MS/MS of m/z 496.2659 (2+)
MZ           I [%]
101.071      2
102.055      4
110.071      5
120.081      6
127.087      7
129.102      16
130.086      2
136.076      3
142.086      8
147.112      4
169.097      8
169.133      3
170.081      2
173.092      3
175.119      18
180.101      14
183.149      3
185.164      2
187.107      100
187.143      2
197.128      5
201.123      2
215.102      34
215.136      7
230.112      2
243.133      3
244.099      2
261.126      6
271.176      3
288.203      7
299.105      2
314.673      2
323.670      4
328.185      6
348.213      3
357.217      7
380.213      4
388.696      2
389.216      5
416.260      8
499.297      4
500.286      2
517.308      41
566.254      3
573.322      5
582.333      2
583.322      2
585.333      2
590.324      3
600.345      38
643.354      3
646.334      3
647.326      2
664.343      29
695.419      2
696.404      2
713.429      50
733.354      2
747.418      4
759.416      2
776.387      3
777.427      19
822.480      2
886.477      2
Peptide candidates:
  VDITREMK, 90%
Modifications: none
Calculated monoisotopic mass: 990.5168 Da
Mass error: +0.4 ppm
Matched intensity: 46%
Bonds covered: 4 of 7
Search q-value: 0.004
Neutral mass: 990.517 Da
Cleavage: one end was not made by the enzyme
Assignments: {"y1": 147.112, "y5": 664.343, "y6": 777.427, "y6^2": 389.216, "b2": 215.102, "b3": 328.185, "b5": 585.333, "y1-H2O": 129.102, "y1-NH3": 130.086, "y2-NH3": 261.126, "y5-H2O": 646.334, "y5-H2O^2": 323.670, "y6-H2O": 759.416, "y6-H2O^2": 380.213, "a2": 187.107, "internal-IT-CO": 187.143, "internal-IT-H2O": 197.128, "internal-IT": 215.136, "imm E": 102.055}

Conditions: The biological material was derived from Drosophila melanogaster. Enzymatic digestion was performed using trypsin. Fragmentation was carried out by HCD, with Q Exactive as the instrument.